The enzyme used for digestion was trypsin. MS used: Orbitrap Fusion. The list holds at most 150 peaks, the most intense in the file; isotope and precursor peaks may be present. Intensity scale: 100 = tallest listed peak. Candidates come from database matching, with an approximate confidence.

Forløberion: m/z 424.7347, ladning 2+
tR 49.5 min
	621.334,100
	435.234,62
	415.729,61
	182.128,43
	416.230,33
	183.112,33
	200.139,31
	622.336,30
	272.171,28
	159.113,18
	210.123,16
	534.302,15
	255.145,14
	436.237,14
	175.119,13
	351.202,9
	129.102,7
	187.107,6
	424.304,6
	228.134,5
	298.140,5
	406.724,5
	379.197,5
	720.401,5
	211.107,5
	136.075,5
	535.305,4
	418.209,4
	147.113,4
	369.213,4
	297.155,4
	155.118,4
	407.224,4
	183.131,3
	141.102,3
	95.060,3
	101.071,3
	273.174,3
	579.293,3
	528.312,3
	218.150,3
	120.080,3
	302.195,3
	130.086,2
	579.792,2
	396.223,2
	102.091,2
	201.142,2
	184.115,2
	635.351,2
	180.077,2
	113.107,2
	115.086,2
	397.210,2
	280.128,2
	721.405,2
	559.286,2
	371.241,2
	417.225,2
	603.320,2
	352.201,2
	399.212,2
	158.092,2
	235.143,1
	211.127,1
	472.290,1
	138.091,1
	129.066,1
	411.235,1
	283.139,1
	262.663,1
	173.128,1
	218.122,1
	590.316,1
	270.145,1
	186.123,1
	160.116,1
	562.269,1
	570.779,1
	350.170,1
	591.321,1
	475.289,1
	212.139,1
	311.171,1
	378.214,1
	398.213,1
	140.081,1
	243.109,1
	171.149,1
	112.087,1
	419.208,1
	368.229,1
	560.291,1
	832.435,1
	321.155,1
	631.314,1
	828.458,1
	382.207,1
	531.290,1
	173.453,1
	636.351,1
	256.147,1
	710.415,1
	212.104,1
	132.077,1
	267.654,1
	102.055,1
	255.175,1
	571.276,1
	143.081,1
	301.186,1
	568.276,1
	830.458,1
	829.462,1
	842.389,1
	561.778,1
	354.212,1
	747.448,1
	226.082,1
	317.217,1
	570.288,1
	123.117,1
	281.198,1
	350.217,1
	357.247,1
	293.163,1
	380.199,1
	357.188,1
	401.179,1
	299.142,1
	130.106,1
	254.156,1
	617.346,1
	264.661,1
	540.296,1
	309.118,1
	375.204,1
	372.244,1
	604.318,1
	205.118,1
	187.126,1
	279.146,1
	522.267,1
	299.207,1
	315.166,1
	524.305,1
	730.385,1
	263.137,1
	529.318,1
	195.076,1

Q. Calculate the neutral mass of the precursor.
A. Applying (m/z − 1.00728) × 2 yields 847.455 Da.

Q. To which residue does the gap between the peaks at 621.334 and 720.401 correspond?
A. That is a gap of 99.067, so it matches valine (V) (residue mass 99.068).

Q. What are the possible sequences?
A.
  QVSVYPR | 99%

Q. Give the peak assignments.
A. 175.119 (y1) | 272.171 (y2) | 435.234 (y3) | 534.302 (y4) | 267.654 (y4²⁺) | 621.334 (y5) | 311.171 (y5²⁺) | 720.401 (y6) | 228.134 (b2) | 315.166 (b3) | 158.092 (y1-NH3) | 255.145 (y2-NH3) | 417.225 (y3-H2O) | 418.209 (y3-NH3) | 603.320 (y5-H2O) | 210.123 (b2-H2O) | 211.107 (b2-NH3) | 297.155 (b3-H2O) | 298.140 (b3-NH3) | 396.223 (b4-H2O) | 397.210 (b4-NH3) | 559.286 (b5-H2O) | 101.071 (a1) | 200.139 (a2) | 415.729 (precursor-H2O²⁺) | 159.113 (internal-VS-CO) | 187.107 (internal-VS) | 235.143 (internal-VY-CO) | 263.137 (internal-VY) | 350.170 (internal-SVY) | 112.087 (Imm-R-NH3) | 136.075 (Imm-Y) | 160.116 (internal-VS-CO isotope) | 201.142 (a2 isotope) | 211.127 (b2-H2O isotope) | 256.147 (y2-NH3 isotope) | 273.174 (y2 isotope) | 299.142 (b3-NH3 isotope) | 398.213 (b4-NH3 isotope) | 416.230 (precursor-H2O²⁺ isotope) | 419.208 (y3-NH3 isotope) | 436.237 (y3 isotope) | 535.305 (y4 isotope) | 560.291 (b5-H2O isotope) | 604.318 (y5-H2O isotope) | 622.336 (y5 isotope) | 721.405 (y6 isotope)

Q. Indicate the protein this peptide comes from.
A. Large ribosomal subunit protein bL27 (rpmA, A0A3E2VHM0, Enterocloster citroniae), residues 86 to 92 (other genes whose proteins hold it: 2).

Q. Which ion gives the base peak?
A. mz=621.334; ion=y5; description=the last 5 residues (SVYPR), charge 1+

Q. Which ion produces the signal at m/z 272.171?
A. Assignment for m/z 272.171: y2, i.e. the last 2 residues (PR), charge 1+.